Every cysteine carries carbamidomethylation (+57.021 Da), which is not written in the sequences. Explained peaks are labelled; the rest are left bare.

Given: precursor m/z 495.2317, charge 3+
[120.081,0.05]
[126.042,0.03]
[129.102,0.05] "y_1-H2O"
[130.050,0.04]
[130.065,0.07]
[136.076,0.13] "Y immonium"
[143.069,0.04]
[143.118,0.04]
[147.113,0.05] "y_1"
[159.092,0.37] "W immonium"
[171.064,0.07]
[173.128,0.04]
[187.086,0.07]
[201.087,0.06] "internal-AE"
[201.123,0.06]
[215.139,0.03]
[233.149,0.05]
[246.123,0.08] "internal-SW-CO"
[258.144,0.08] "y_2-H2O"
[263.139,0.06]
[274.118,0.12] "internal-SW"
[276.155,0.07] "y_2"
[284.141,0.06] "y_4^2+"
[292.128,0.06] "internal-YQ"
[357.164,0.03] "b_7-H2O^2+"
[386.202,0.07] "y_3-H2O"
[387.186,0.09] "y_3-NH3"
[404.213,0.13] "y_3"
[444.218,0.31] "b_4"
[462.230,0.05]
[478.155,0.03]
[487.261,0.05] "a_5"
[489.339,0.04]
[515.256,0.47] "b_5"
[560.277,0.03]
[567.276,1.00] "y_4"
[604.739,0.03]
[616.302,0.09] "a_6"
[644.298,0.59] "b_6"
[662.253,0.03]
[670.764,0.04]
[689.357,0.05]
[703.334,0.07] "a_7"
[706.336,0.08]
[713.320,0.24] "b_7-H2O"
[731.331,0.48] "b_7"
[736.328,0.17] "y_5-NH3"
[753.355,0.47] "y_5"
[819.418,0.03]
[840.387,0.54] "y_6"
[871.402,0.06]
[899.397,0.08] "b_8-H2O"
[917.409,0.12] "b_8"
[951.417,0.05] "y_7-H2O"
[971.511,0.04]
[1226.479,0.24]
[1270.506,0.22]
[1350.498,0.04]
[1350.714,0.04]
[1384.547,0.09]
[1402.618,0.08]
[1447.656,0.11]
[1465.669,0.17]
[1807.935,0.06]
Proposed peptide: SRAEAESWYQT(fo)K, 0.90
Precursor error: -0.4 ppm | Share of listed intensity explained: 74% | Bonds covered: 8 of 11 | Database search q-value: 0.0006 | Residues the ladder does not order: S1-E4

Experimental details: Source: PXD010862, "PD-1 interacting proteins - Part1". Biological source: Mus musculus. Recorded for this sample: material: CD4+ effector T cells; extract: Strep-Tactin affinity purification of PD-1 complexes. Digestion of the proteins employed trypsin. The mass spectrometer was Orbitrap Fusion Lumos. Fragment peaks have been charge-reduced to 1+ wherever their charge could be determined.